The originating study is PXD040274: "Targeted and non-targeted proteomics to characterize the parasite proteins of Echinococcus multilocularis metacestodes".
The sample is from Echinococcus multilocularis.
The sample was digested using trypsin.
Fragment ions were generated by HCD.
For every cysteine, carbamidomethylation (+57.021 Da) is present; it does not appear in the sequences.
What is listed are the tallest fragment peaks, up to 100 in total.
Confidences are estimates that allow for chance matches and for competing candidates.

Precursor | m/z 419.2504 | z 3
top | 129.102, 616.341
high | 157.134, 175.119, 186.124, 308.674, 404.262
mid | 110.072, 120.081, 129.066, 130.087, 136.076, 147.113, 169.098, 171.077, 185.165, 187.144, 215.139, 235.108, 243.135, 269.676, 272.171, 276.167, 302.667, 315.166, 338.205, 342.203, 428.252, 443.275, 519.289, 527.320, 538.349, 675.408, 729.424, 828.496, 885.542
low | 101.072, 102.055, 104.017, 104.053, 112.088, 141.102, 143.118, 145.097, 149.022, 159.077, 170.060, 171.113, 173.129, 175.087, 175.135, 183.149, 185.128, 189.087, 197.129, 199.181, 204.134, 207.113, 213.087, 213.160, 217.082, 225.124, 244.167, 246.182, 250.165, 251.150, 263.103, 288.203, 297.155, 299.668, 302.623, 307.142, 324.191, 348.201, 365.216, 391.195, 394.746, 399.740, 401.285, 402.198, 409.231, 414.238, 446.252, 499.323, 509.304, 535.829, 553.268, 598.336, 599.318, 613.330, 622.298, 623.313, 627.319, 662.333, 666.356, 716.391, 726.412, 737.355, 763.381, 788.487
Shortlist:
* GKEIVLPDKTR (almost certain)
PTMs: none | Mass error: -0.2 ppm | Explained intensity: 34% | Bond coverage: 9 of 10 | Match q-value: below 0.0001 | Protein match: Carboxymethylenebutenolidase homolog (EmuJ_000517350, A0A068XZM5) | Observed mass: 1254.729 Da | Residues the ladder does not order: G1-K2
Matched peaks: 102.055 [imm. E], 112.088 [imm. R-NH3], 169.098 [b2-NH3], 175.119 [y1], 186.124 [b2], 276.167 [y2], 297.155 [b3-H2O], 299.668 [y5-H2O(2+)], 308.674 [y5(2+)], 315.166 [b3], 324.191 [int(EIV-H2O)], 342.203 [int(EIV)], 365.216 [y6(2+)], 404.262 [y3], 428.252 [b4], 499.323 [a5], 509.304 [b5-H2O], 519.289 [y4], 527.320 [b5], 598.336 [y5-H2O], 599.318 [y5-NH3], 616.341 [y5], 729.424 [y6], 828.496 [y7]
Looks chimeric with: AIGKPLHHLIR/3 at m/z 418.93, with 185.128 [b2], 288.203 [y2], 401.285 [y3], 538.349 [y4], 675.408 [y5], 788.487 [y6], 885.542 [y7]